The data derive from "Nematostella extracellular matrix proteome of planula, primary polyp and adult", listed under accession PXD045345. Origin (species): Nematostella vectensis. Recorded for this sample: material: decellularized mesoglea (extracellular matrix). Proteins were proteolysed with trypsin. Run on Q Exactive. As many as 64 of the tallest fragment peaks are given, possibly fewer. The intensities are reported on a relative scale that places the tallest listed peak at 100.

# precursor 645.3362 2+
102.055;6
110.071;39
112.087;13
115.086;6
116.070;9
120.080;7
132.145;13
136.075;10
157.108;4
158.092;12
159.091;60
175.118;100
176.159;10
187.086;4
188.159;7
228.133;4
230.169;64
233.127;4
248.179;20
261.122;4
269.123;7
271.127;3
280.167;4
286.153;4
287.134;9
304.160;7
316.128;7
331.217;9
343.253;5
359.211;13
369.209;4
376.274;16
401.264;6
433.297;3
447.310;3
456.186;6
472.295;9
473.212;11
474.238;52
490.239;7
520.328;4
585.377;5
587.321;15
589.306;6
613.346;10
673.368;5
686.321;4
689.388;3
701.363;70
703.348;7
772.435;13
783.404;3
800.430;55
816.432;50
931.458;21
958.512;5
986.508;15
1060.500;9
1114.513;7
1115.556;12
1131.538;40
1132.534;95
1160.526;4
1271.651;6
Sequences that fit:
* [TMT6plex]-EDINVWER (0.99)
Theoretical neutral mass: 1288.6615 Da
Mass error: -2.8 ppm
Explained intensity: 63%
Backbone bonds with an ion: 7 of 7
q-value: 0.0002
Observed mass: 1288.658 Da
Peak identities: 102.055 E immonium; 112.087 R-NH3 immonium; 157.108 y1-H2O; 158.092 y1-NH3; 159.091 W immonium; 175.118 y1; 228.133 int(IN); 230.169 cleaved tag; 286.153 y2-H2O; 287.134 y2-NH3; 304.160 y2; 316.128 int(WE); 331.217 a1; 359.211 b1; 473.212 y3-NH3; 474.238 b2; 490.239 y3; 587.321 b3; 589.306 y4; 673.368 a4; 686.321 y5-NH3; 701.363 b4; 703.348 y5; 772.435 a5; 783.404 b5-NH3; 800.430 b5; 816.432 y6; 931.458 y7; 958.512 a6; 986.508 b6; 1115.556 b7